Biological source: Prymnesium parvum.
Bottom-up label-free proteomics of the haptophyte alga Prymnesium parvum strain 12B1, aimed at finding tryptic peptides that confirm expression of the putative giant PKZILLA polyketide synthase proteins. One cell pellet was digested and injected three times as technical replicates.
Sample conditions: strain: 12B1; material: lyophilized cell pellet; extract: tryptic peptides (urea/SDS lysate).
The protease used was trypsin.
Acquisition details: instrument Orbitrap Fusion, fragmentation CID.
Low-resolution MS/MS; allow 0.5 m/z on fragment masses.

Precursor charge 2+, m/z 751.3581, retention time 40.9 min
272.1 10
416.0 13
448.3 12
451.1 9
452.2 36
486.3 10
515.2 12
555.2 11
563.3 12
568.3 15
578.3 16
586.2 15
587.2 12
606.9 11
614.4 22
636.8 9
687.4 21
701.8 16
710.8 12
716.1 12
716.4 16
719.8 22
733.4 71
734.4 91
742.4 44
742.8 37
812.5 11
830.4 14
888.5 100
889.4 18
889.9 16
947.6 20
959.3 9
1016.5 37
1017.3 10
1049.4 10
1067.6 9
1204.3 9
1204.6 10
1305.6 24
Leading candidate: VPTSTGAPIDDDSAR
P(correct): 0.99
Modified residues: none
Elemental formula: C61H100N18O26
Monoisotopic mass: 1500.7056 Da
Explained intensity: 34%
Source protein: Kinesin motor domain-containing protein (AB1Y20_003997, A0AB34J6L1)
Taxon: Prymnesium parvum
Peaks accounted for:
448.3	y(4)+
563.3	y(5)+ +D
888.5	y(8)+ +PID
1016.5	y(10)+ +GA
1204.6	y(12)+ +ST
1305.6	y(13)+ +T
486.3	b(5)+
614.4	b(7)+ +GA
742.4	precursor-H2O++
889.4	y(8)+ 13C
1017.3	y(10)+ 13C